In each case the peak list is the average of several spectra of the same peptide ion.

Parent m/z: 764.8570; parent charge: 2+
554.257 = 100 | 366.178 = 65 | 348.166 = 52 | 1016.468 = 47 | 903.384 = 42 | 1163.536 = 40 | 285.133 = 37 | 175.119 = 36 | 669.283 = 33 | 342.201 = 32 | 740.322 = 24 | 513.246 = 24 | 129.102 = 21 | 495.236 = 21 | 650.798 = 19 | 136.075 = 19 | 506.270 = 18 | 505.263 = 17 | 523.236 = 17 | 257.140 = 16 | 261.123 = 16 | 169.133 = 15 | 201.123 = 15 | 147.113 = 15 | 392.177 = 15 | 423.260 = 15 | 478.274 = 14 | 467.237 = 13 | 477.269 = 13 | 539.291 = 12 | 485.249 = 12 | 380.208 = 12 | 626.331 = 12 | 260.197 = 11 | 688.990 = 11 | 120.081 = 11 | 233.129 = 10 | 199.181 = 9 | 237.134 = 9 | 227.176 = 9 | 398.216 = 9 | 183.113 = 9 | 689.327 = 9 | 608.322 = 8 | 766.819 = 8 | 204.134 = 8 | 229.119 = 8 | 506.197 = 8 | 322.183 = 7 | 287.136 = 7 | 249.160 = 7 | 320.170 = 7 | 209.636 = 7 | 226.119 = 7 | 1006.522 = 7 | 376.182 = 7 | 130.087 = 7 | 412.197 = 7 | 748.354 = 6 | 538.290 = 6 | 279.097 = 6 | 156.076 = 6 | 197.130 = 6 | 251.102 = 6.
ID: EVHFLYAN(deam)SYER, 99%
Molecular formula: C70H97N17O22
Matched intensity: 62%
Bonds covered: 8 of 11
Source protein: Catabolite repressor/activator (cra, P0ACP1)
Marked peaks:
imm(F)	120.081
imm(Y)	136.075
y1	175.119
a2	201.123
b2	229.119
internal VH	237.134
internal SY	251.102
internal HF-CO	257.140
internal HF	285.133
y2-NH3	287.136
b3-H2O	348.166
b3	366.178
internal HFL	398.216
a4	485.249
b4-H2O	495.236
b4	513.246
b9-NH3^2+	523.236
y4	554.257
b5-H2O	608.322
b5	626.331
y10^2+	650.798
y5	669.283
y6	740.322
y7	903.384
y8	1016.468
y9	1163.536

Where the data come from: Sampled organism(s): Escherichia coli. The peptide ions were fragmented by HCD.